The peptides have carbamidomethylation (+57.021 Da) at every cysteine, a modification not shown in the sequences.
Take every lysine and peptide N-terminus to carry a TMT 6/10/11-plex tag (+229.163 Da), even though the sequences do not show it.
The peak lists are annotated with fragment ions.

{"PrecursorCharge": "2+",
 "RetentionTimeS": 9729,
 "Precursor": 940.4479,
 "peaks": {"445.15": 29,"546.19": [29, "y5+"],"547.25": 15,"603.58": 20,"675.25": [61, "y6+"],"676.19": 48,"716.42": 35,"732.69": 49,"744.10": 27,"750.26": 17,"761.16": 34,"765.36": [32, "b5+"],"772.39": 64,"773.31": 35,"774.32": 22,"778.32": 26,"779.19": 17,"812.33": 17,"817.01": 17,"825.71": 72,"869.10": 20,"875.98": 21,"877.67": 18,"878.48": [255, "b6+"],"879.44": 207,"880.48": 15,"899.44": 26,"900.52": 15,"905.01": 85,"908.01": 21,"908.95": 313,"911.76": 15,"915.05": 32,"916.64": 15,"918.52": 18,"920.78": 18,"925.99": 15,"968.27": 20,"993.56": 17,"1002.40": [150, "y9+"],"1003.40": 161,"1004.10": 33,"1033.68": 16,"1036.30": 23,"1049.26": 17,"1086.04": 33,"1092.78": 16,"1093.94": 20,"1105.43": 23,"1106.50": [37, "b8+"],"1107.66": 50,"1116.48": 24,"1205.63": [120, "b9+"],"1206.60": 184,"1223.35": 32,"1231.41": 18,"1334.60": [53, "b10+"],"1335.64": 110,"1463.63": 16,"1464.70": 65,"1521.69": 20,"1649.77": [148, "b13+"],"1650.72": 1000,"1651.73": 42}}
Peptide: SLGYDLPMVEEGEPD (prob. 99%)
PTMs: only the fixed ones
Formula: C79[13C]4H127N16[15N]O30S
Precursor error: +2.8 ppm
Bonds covered: 6 of 14
Neutral mass: 1878.881 Da
Peptide ends: one end was not made by the enzyme
Order not shown by the fragments: S1-D5, P7-M8, E11-E13, P14-D15

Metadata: Organism(s): Homo sapiens. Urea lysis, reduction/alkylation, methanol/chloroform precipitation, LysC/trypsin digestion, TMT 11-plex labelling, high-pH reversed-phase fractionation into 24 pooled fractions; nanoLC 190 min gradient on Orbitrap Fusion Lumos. The sample: run type: fraction series; strain: Jurkat; material: cells; health: T-cell acute lymphoblastic leukemia cell line; time: 4 hours; tmt channels: vehicle (DMSO) x3, ALV1 1 µM, ALV2 1 µM; fraction: 3. Cleavage enzyme: trypsin. Fragmentation was carried out by CID, with Orbitrap Fusion Lumos as the instrument. Expect fragment mass errors of up to 0.5 m/z.